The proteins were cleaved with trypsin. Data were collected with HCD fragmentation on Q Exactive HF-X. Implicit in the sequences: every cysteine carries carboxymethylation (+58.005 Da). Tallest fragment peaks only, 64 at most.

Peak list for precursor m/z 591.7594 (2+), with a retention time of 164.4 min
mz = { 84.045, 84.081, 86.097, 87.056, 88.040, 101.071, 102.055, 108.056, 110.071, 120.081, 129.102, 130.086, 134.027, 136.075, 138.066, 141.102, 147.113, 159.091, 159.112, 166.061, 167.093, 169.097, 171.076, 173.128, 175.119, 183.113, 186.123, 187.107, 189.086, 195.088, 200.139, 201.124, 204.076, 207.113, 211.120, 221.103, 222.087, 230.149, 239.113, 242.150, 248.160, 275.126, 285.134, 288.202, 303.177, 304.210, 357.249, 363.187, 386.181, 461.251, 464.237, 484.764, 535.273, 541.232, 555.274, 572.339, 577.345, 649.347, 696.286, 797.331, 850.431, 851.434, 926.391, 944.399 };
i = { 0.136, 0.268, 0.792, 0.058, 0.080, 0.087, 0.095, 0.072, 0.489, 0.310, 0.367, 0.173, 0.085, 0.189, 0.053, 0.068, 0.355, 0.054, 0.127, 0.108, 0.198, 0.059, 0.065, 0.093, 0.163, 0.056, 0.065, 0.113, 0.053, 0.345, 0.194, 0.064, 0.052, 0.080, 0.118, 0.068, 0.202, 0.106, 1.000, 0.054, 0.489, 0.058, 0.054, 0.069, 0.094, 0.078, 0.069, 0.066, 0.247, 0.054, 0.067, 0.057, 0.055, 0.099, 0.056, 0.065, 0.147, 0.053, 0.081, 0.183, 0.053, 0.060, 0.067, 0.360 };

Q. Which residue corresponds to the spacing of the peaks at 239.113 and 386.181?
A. Gap 147.068: phenylalanine (F), residue mass 147.068.

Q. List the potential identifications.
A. THFTCATDTK [confident]

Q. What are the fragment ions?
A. y1 = 147.11 | y2 = 248.16 | y3 = 363.19 | y4 = 464.24 | y5 = 535.27 | y6 = 696.29 | y7 = 797.33 | y8 = 944.40 | y9++ = 541.23 | b2 = 239.11 | b3 = 386.18 | y1-H2O = 129.10 | y1-NH3 = 130.09 | y2-H2O = 230.15 | y8-H2O = 926.39 | b2-H2O = 221.10 | a2 = 211.12 | HF internal = 285.13 | imm K-NH3 = 84.08 | imm D = 88.04 | imm H = 110.07 | imm F = 120.08

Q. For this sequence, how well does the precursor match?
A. m/z calculated: 591.7584. Resulting error: +1.7 ppm.